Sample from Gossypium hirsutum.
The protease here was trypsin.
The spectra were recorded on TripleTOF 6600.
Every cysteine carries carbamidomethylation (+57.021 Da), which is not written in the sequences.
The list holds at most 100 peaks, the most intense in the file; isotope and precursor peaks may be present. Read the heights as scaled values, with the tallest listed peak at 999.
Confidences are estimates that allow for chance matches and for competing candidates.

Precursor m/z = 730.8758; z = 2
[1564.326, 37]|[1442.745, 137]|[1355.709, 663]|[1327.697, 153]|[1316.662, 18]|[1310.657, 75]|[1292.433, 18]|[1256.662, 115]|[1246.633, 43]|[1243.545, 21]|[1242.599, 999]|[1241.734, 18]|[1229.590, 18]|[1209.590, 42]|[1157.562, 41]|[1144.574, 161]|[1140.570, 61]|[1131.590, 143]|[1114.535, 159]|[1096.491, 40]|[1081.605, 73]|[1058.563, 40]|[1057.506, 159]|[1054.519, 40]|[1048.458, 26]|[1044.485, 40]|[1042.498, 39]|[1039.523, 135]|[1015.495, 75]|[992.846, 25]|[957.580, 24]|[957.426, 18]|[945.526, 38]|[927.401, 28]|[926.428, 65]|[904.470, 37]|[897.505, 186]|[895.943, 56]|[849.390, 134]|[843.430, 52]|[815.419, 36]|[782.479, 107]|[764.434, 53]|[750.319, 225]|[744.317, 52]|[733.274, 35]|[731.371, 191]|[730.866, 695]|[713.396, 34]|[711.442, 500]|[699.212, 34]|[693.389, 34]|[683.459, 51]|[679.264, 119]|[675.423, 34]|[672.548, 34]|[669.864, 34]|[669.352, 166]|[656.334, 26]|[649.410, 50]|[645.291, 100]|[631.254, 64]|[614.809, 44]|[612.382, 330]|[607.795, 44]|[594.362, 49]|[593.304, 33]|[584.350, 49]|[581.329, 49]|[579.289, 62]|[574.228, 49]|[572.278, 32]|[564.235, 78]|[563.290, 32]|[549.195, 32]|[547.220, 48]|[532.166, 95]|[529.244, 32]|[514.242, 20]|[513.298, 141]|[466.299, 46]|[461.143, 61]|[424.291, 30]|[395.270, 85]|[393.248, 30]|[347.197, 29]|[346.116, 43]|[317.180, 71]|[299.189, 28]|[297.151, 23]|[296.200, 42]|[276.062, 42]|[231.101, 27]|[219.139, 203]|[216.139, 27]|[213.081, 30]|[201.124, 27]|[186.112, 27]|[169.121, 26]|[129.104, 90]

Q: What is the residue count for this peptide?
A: The peptide has 14 residues.

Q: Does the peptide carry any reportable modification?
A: None.

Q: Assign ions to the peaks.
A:
y3: 347.197
y5: 564.235
y6: 679.264
y7: 750.319
y8: 849.390
y11: 1144.574
b3: 317.180
b5: 513.298
b6: 612.382
b7: 711.442
b8: 782.479
b9: 897.505
b11: 1114.535
b12: 1242.599
b13: 1355.709
y2-H2O: 201.124
y5-NH3: 547.220
y7-NH3: 733.274
b6-H2O: 594.362
b10-H2O: 1039.523
b13-H2O++: 669.352
int(PVV): 296.200
int(CGQ): 346.116
int(KPVV): 424.291
int(DCGQ): 461.143
int(PVVVAD): 581.329

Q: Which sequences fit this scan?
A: TSKPVVVADCGQLS (confidence 99%)

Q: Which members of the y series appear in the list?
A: y3, y5, y6, y7, y8 and y11.